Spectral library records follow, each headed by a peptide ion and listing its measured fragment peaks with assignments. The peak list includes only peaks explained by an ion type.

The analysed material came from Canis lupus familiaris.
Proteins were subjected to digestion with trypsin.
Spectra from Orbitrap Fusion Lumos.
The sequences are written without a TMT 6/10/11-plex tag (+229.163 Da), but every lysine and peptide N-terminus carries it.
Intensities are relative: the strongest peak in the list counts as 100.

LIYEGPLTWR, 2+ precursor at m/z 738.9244
(159.091,16) = immonium W
(175.119,29) = y1
(230.170,100) = cleaved tag
(312.191,10) = int(PLT)
(315.259,43) = a1
(343.254,87) = b1
(344.172,16) = y2-NH3
(428.342,15) = a2
(456.339,45) = b2
(619.400,18) = b3
(729.405,40) = y6
(748.445,22) = b4
(805.464,41) = b5
(1021.517,24) = y8
Probability: 99%

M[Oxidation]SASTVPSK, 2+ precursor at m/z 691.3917
(230.170,53) = cleaved tag
(376.276,8) = y1
(377.206,8) = b1
(471.277,11) = b3-CH4SO
(560.362,100) = y3
(758.427,46) = b6-CH4SO
(847.506,8) = y6
(918.550,19) = y7
(1005.585,13) = y8
Probability: 99%